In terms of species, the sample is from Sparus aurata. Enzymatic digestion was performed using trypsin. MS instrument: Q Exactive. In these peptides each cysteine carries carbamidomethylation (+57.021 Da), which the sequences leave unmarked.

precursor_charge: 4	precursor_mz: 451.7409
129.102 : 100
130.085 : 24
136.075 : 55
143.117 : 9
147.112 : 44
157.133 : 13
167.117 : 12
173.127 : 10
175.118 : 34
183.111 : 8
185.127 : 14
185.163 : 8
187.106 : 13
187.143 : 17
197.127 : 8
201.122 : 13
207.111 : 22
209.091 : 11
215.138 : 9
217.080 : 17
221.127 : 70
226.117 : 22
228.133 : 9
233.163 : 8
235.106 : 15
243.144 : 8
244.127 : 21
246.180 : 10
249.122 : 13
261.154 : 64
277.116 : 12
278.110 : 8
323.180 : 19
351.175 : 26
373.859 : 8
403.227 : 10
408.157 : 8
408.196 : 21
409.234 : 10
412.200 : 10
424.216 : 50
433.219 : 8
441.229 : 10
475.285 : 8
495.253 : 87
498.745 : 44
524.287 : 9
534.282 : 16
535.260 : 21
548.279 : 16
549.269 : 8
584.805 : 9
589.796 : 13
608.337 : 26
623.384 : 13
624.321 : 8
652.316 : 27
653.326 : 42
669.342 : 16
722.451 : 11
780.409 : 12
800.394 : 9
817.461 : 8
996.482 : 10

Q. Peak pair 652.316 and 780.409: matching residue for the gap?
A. Delta = 128.093; match: lysine (K) (residue mass 128.095).

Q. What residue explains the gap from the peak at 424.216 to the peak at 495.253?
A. Between the peaks lies a gap of 71.037, matching alanine (A), for which the residue mass is 71.037.

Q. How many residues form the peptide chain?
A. A total of 17 residues.

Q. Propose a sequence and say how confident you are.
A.
- GGVHGPFKTDVTLAYNK, 0.99

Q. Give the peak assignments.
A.
y_1-H2O	129.102
y_1-NH3	130.085
immonium Y	136.075
y_1	147.112
internal LA-CO	157.133
internal VT-CO	173.127
internal VT-H2O	183.111
internal LA	185.127
internal TL-CO	187.143
internal TL-H2O	197.127
internal VT	201.122
internal AY-CO	207.111
internal TL	215.138
internal TD	217.080
internal AY	235.106
y_2-H2O	243.144
y_2-NH3	244.127
y_2	261.154
internal YN	278.110
a_4	323.180
b_4	351.175
b_5	408.196
y_3	424.216
b_9^2	441.229
y_4	495.253
b_10^2	498.745
b_11^2	548.279
b_12-H2O^2	589.796
y_5	608.337
a_7	624.321
b_7	652.316
b_8	780.409
b_10	996.482

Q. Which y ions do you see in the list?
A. y1, y2, y3, y4 and y5.